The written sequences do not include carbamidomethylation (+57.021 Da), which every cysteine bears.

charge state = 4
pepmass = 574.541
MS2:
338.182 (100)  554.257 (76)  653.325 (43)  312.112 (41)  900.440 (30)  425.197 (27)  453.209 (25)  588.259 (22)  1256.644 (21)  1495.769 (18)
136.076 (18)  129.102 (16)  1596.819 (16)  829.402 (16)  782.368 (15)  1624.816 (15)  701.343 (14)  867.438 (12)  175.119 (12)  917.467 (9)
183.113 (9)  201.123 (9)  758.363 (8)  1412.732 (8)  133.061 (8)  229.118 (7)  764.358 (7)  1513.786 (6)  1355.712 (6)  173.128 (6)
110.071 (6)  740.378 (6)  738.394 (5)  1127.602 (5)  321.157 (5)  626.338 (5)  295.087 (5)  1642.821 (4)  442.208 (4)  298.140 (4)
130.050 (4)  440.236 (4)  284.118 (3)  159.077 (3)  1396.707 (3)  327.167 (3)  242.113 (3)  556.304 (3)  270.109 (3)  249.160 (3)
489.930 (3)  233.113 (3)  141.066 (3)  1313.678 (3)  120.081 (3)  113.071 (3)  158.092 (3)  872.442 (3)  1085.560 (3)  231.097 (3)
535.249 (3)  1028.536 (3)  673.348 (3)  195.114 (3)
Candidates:
1. [+43.0058]-MHLYLGAAKVEVGTEVTDYR (prob. 90%)
Matched intensity: 82%; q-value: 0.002; Organism: Homo sapiens; Measured neutral mass: 2294.135 Da; Residues the ladder does not order: M1-H2
Annotation: 110.071 (immonium H), 136.076 (immonium Y), 141.066 (int GT-18), 158.092 (y1-17), 159.077 (int GT), 173.128 (int VT-28), 175.119 (y1), 183.113 (int VT-18), 201.123 (int VT), 229.118 (int VE), 231.097 (int TE), 284.118 (a2), 312.112 (b2), 321.157 (y2-17), 327.167 (y5^2), 338.182 (y2), 425.197 (b3), 442.208 (y7^2), 453.209 (y3), 554.257 (y4), 588.259 (b4), 653.325 (y5), 673.348 (a5), 701.343 (b5), 758.363 (b6), 764.358 (y6-18), 782.368 (y6), 829.402 (b7), 872.442 (a8), 900.440 (b8), 1028.536 (b9), 1127.602 (b10), 1256.644 (b11), 1355.712 (b12), 1412.732 (b13), 1495.769 (b14-18), 1513.786 (b14), 1624.816 (b15-18), 1642.821 (b15)

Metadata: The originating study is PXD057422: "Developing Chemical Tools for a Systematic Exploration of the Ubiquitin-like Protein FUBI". Organism(s): Homo sapiens. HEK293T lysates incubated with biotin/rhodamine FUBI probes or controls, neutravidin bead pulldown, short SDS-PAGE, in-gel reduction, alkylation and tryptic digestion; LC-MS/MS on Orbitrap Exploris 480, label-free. Sample details: strain: HEK293T; material: cell lysate pulldown; extract: neutravidin affinity pulldown. Protease for the digest: trypsin. What were the spectra measured on? Orbitrap Exploris 480. Processing: isotope clusters collapsed and converted to charge 1; other peaks left as measured.